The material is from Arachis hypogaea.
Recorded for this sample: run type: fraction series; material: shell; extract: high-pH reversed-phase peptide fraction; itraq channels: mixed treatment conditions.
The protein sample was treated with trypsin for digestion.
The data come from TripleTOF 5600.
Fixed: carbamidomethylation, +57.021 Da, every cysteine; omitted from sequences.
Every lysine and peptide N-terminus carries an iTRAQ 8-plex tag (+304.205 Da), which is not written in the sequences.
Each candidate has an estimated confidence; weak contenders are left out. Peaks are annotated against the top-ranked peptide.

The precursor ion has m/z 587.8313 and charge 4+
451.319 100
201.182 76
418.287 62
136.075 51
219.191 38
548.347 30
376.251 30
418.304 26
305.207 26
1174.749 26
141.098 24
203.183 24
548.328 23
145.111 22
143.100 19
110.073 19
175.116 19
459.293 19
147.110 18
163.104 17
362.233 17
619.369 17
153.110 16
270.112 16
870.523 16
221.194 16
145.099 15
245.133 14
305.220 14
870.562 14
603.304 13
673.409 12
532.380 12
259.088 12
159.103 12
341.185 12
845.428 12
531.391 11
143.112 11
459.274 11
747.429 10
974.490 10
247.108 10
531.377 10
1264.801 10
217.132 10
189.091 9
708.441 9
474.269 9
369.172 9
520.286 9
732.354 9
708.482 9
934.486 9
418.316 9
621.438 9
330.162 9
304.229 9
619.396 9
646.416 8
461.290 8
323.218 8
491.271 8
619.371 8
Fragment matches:
451.319  y1
136.075  imm Y
376.251  b1
548.328  b3
459.293  b2-H2O
747.429  b5
619.371  b4
Putative IDs:
* ATAAQQYGTSPFLSGLK [probable]
Modified residues: only the fixed ones | Chemical formula: C92[13C]14H170N26[15N]2O31 | Error: -1.5 ppm | Intensity explained: 21% | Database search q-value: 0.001 | Residues whose order the peaks leave open: T2-A3, Q6-L16